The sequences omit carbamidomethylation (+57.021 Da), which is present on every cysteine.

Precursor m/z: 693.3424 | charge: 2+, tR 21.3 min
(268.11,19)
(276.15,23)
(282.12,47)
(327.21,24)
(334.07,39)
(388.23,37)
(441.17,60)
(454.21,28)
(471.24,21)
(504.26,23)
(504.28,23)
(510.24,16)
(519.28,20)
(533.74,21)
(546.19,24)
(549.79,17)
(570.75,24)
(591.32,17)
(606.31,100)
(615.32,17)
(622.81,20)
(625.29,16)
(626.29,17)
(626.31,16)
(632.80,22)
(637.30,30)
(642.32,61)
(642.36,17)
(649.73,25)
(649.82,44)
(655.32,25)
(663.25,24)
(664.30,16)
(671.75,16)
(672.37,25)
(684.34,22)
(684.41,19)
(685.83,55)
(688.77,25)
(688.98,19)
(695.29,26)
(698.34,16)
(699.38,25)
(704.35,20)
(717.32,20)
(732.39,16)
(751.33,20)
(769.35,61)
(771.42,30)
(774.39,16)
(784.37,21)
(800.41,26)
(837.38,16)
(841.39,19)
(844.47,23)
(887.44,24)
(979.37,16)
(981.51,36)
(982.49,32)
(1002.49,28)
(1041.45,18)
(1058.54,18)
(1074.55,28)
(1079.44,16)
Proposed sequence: SSHETLNIVEEK
Confidence: 99%
Mods: none
Formula: C58H96N16O23
Calculated monoisotopic mass: 1384.6834 Da
Explained intensity: 29%
Cleavages seen: 9 of 11
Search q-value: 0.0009
From protein: Band 4.1-like protein 2 (EPB41L2, O43491)
Residues: 682-693
Neutral mass: 1384.670 Da
Annotation:
y2: 276.15
y4: 504.26
y7: 844.47
y9: 1074.55
y10²⁺: 606.31
y11²⁺: 649.82
b4: 441.17
b7: 769.35
b9: 981.51
b6-H2O: 637.30
b7-H2O: 751.33
precursor-H2O²⁺: 684.34
internal IVEE: 471.24

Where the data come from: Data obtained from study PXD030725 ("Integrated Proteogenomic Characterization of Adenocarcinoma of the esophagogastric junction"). In terms of species, the sample is from Homo sapiens. Conditions of this sample: material: esophagogastric junction tissue. Enzyme used for proteolysis: trypsin. Spectrometer: autoflex.